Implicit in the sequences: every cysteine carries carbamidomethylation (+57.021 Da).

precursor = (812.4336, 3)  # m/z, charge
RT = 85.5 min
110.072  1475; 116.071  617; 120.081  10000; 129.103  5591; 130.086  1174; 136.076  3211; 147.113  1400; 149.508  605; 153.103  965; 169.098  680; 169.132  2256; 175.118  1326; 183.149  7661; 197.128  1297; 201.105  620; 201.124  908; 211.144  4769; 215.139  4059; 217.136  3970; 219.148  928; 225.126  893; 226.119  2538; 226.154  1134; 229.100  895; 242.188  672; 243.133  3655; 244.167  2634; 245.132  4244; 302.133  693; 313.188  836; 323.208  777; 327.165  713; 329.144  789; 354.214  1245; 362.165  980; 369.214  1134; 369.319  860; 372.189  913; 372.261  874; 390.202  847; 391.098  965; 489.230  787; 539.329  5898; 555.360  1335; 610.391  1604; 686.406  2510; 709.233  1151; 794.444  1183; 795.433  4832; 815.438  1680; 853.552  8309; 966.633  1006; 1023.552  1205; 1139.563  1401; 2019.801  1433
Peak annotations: 147.11 -> y1 +K, 244.17 -> y2 +P, 372.26 -> y3 +K, 853.55 -> y8, 966.63 -> y9 +L, 1023.55 -> y18^2, 243.13 -> b2 +EL, 390.20 -> b3 +F, 129.10 -> y1-H2O, 130.09 -> y1-NH3, 226.15 -> y2-H2O, 795.43 -> y14-NH3^2, 225.13 -> b2-H2O, 372.19 -> b3-H2O, 215.14 -> a2, 327.17 -> internal-PQT, 369.21 -> internal-LPGT, 610.39 -> internal-PGTIIK, 120.08 -> Imm-F, 136.08 -> Imm-Y
Ranking:
#1 ELFVDPQTNDFYLPGTIIKPK (confidence 0.90)
Modifications: none
Error: +0.2 ppm
Cleavages seen: 7 of 20
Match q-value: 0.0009
Observed mass: 2434.279 Da
Order taken from the database: E1-L2, V4-Y12, P14-I18

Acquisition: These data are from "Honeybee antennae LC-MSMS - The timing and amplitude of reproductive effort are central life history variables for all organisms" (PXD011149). Biological source: Apis mellifera. Cleavage enzyme: trypsin. Note that the instrument was Q Exactive.